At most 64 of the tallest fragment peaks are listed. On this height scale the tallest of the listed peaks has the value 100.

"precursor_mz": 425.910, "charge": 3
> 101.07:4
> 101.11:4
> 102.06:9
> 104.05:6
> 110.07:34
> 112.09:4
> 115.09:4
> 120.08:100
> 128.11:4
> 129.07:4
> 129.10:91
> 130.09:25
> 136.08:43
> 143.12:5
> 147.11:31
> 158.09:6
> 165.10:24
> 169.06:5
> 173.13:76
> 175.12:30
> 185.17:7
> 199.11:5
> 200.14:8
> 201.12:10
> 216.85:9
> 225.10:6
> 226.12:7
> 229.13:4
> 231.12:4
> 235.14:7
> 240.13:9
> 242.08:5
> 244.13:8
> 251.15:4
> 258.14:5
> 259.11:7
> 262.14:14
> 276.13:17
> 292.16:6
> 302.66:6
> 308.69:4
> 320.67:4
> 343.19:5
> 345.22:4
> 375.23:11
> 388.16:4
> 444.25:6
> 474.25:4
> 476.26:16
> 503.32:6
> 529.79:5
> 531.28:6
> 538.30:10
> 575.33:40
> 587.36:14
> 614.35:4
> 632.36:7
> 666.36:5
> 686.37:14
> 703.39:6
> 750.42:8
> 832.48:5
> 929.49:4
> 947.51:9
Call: SLKDSLEKLDK
P(correct): 0.99
Alternatives: none
Modifications: none | Formula: C55H98N14O20 | Calculated monoisotopic mass: 1274.7082 Da | Bonds covered: 9 of 10 | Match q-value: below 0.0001 | Organism: Echinococcus multilocularis | Order not fixed by the main ion series: S1-L2
Ion assignments: 101.11 is imm. K; 102.06 is imm. E; 129.10 is y1-H2O; 130.09 is y1-NH3; 147.11 is y1; 173.13 is a2; 201.12 is b2; 244.13 is y2-H2O; 262.14 is y2; 375.23 is y3; 444.25 is b4; 474.25 is y8^2; 503.32 is y4; 529.79 is y9-NH3^2; 531.28 is b5; 538.30 is y9^2; 614.35 is y5-H2O; 632.36 is y5; 832.48 is y7; 929.49 is y8-H2O; 947.51 is y8

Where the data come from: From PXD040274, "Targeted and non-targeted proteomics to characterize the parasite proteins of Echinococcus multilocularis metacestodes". The material is from Echinococcus multilocularis. Experimental condition: material: metacestode vesicle tissue; method: nanoLC C18, Q Exactive, data-dependent label-free. The peptides come from proteins digested with trypsin. Fragmentation was carried out by HCD.